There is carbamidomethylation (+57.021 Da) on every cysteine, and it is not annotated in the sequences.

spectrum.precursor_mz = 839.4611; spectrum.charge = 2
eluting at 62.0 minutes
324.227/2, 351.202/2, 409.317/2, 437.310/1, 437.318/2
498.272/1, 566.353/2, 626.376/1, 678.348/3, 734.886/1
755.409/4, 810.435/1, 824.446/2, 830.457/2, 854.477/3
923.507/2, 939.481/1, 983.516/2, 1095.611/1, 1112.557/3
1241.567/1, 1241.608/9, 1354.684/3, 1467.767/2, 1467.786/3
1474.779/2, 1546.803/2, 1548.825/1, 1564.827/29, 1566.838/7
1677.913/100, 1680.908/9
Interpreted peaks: y3 (351.20), y4 (498.27), y6 (755.41), y7 (854.48), y8 (983.52), y9 (1112.56), y10 (1241.61), y11 (1354.68), y12 (1467.77), y13 (1564.83), b3 (324.23), b4 (437.31), b5 (566.35), b7 (824.45), b8 (923.51), b12 (1474.78), y13-H2O (1546.80), a4 (409.32), precursor-H2O(2+) (830.46), precursor (1677.91)
Hits:
  IPIIQ(deam)EEVEKFFGK | very strong, 99%
Mods: deamidation on Q5 | Chemical formula: C80H124N16O23 | Monoisotopic mass: 1676.9025 Da | Precursor error: +3.1 ppm | Intensity explained: 84% | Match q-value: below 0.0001 | Source protein: Chaperone protein DnaK (dnaK, A0A3M7LBM4) | Precursor neutral mass: 1676.908 Da | Order not shown by the fragments: E9-K10, G13-K14

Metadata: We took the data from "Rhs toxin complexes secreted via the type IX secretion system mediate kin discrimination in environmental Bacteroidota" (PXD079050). Species of origin: Chryseobacterium nematophagum. Recorded for this sample: material: culture supernatant (secreted proteins); genotype: wild type; time: overnight culture; extract: TCA precipitation. Digested with trypsin. The instrument in this experiment was timsTOF HT.